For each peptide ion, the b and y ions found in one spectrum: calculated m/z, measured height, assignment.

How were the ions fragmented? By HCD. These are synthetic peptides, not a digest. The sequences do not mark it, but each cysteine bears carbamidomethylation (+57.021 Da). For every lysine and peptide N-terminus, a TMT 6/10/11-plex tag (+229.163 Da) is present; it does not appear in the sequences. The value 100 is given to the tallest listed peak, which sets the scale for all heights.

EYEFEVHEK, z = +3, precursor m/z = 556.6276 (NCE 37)
[1026.4982, 24] [b6],
[1017.5566, 2] [y6],
[927.4297, 81] [b5],
[870.4882, 3] [y5],
[798.3871, 40] [b4],
[741.4457, 9] [y4],
[655.3349, 2] [y8²⁺],
[651.3187, 60] [b3],
[646.8035, 3] [b8²⁺],
[642.3773, 53] [y3],
[582.2822, 4] [b7²⁺],
[573.8033, 1] [y7²⁺],
[522.2761, 14] [b2],
[509.2820, 3] [y6²⁺],
[505.3183, 100] [y2],
[435.7478, 1] [y5²⁺],
[376.2757, 49] [y1],
[371.2265, 10] [y4²⁺],
[359.2128, 12] [b1],
[321.6923, 77] [y3²⁺]

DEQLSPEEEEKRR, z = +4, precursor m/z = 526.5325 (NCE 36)
[802.4144, 7] [b5],
[751.4122, 5] [y10²⁺],
[715.3824, 18] [b4],
[694.8702, 33] [y9²⁺],
[651.3542, 100] [y8²⁺],
[643.6703, 2] [b12³⁺],
[602.8278, 10] [y7²⁺],
[602.2983, 63] [b3],
[538.3065, 11] [y6²⁺],
[501.2773, 1] [y10³⁺],
[474.2397, 14] [b2],
[473.7852, 4] [y5²⁺],
[463.5826, 10] [y9³⁺],
[434.5719, 29] [y8³⁺],
[409.2639, 3] [y4²⁺],
[402.2209, 1] [y7³⁺],
[359.2068, 3] [y6³⁺],
[345.1971, 4] [b1],
[344.7426, 2] [y3²⁺],
[316.1926, 2] [y5³⁺],
[230.1642, 3] [y3³⁺],
[175.1190, 10] [y1]

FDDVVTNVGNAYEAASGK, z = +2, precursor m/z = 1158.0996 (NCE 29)
[1708.9067, 14] [y15],
[1609.8383, 14] [y14],
[1510.7699, 43] [y13],
[1409.7222, 29] [y12],
[1295.6793, 14] [y11],
[1196.6108, 71] [y10],
[1119.5884, 43] [b8],
[1025.5465, 14] [y8],
[1020.5200, 43] [b7],
[954.5094, 29] [y7],
[906.4770, 29] [b6],
[805.4293, 57] [b5],
[791.4460, 29] [y6],
[706.3609, 57] [b4],
[662.4034, 43] [y5],
[607.2925, 100] [b3],
[591.3663, 29] [y4],
[520.3292, 29] [y3],
[492.2656, 43] [b2],
[433.2972, 29] [y2],
[376.2757, 29] [y1]

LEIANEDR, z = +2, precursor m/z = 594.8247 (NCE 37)
[1014.5305, 29] [b7],
[899.5035, 21] [b6],
[846.3952, 23] [y7],
[770.4610, 26] [b5],
[717.3526, 24] [y6],
[656.4180, 34] [b4],
[604.2686, 12] [y5],
[585.3809, 40] [b3],
[533.2314, 5] [y4],
[472.2969, 58] [b2],
[419.1885, 3] [y3],
[343.2543, 23] [b1],
[290.1459, 54] [y2],
[175.1190, 100] [y1]

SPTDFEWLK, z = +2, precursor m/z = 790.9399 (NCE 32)
[1264.6775, 44] [y8],
[1205.6040, 14] [b8],
[1167.6248, 4] [y7],
[1092.5199, 16] [b7],
[1066.5770, 7] [y6],
[951.5501, 53] [y5],
[906.4406, 31] [b6],
[804.4817, 15] [y4],
[777.3980, 10] [b5],
[675.4391, 43] [y3],
[632.8424, 11] [y8²⁺],
[630.3297, 90] [b4],
[515.3027, 6] [b3],
[489.3598, 34] [y2],
[376.2757, 65] [y1],
[317.2022, 100] [b1]

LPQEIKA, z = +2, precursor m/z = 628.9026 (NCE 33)
[914.5508, 87] [y6],
[817.4981, 3] [y5],
[810.4922, 4] [b5],
[697.4082, 6] [b4],
[689.4395, 8] [y4],
[584.3787, 9] [b6²⁺],
[568.3656, 2] [b3],
[560.3969, 12] [y3],
[457.7791, 15] [y6²⁺],
[447.3128, 11] [y2],
[440.3070, 2] [b2],
[343.2543, 100] [b1]